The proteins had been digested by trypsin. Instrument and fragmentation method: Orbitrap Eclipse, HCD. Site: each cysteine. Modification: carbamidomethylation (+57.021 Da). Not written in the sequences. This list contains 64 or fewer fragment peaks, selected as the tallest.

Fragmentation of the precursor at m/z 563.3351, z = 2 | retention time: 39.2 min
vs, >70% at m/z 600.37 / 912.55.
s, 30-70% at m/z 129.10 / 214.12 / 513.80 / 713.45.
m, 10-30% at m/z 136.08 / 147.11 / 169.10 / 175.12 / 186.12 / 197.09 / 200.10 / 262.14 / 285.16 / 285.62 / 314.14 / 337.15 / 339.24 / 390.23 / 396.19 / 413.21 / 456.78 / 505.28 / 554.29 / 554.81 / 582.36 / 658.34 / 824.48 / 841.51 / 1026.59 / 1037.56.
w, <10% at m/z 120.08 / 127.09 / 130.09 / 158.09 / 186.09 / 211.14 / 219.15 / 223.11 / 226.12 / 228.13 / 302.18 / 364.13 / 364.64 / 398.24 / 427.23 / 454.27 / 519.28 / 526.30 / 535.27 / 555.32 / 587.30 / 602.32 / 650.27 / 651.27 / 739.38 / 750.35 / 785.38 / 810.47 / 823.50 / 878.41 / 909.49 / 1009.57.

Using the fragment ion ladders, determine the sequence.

The precursor at m/z 563.3351, charge 2+, has a neutral mass of 1124.656 Da.

y-ion series, C-terminus onward, starting at 19.018 (water plus a proton):
y1 147.11: +128.09 = K
y2 262.14: +115.03 = D
y3 390.23: +128.09 = K
y5 600.37: +210.14 = a gap, perhaps L/I + P
y6 713.45: +113.08 = L/I
y7 841.51: +128.06 = Q
y8 912.55: +71.04 = A
y9 1026.59: +114.04 = N
The whole peptide (MH+) lies 99.07 above the last y ion, matching V

For the b series, read from the N-terminus and start from a proton (1.007):
b2 214.12: +213.11 = a gap, perhaps G + R, or N + V
b3 285.16: +71.04 = A
b4 413.21: +128.05 = Q
b5 526.30: +113.09 = L/I

Partial sequence: VNAQL<210.14>KDK. Mass does not tell L from I, so L stands for either.

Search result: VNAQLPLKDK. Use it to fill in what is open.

The gap of 210.14 is PL, calculated 210.137.
Whole peptide: calculated 1124.655 Da, measured 1124.656.

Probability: 99%
Assignments:
* 129.10 = y1-H2O
* 130.09 = y1-NH3
* 147.11 = y1
* 158.09 = int(NA-CO)
* 186.09 = int(NA)
* 186.12 = a2
* 197.09 = b2-NH3
* 200.10 = int(AQ)
* 211.14 = int(LP)
* 214.12 = b2
* 262.14 = y2
* 285.16 = b3
* 314.14 = int(NAQ)
* 339.24 = int(PLK)
* 390.23 = y3
* 396.19 = b4-NH3
* 413.21 = b4
* 427.23 = int(NAQL)
* 454.27 = int(PLKD)
* 456.78 = y8 2+
* 505.28 = y9-NH3 2+
* 513.80 = y9 2+
* 526.30 = b5
* 582.36 = y5-H2O
* 600.37 = y5
* 713.45 = y6
* 823.50 = y7-H2O
* 824.48 = y7-NH3
* 841.51 = y7
* 912.55 = y8
* 1009.57 = y9-NH3
* 1026.59 = y9